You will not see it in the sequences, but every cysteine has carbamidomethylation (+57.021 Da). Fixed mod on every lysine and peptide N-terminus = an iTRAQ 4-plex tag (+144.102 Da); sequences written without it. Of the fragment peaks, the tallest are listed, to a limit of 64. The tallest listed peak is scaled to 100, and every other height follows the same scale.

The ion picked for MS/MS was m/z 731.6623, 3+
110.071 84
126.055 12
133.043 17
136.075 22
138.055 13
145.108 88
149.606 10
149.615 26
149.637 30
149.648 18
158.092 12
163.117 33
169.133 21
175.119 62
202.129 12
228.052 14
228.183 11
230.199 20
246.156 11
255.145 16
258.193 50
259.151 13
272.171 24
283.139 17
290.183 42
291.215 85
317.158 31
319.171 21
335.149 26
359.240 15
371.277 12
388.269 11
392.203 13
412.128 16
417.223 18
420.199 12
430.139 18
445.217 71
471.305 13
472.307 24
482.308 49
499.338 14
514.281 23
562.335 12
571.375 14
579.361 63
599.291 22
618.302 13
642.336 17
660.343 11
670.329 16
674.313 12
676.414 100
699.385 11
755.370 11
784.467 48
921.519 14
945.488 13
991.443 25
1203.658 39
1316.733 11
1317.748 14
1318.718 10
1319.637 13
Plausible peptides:
* GDQPGASGDNDDDEPPPLPR: firm, 99%
Formula: C87[13C]3H137N26[15N]O37
Calculated mass: 2191.9740 Da
Error: -4.1 ppm
Backbone bonds with an ion: 10 of 19
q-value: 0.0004
Protein: Membrane-associated progesterone receptor component 1 (Pgrmc1, O55022)
Location: 48-67
Order taken from the database: P4-G5, S7-E14, P17-L18
Peak labels:
175.119,y1
272.171,y2
482.308,y4
579.361,y5
290.183,y5^2
676.414,y6
202.129,b1
317.158,b2
445.217,b3
599.291,b5
670.329,b6
158.092,y1-NH3
255.145,y2-NH3
562.335,y5-NH3
417.223,a3
642.336,a6
283.139,internal QPG
145.108,tag ion

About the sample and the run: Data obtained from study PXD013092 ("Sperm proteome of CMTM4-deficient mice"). The origin of the sample is Mus musculus. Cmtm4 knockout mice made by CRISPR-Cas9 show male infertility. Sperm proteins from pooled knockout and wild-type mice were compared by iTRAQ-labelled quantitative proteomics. Experimental condition: material: sperm; itraq mix: Cmtm4 knockout and wild type. Enzyme: trypsin. Spectra were acquired on Q Exactive.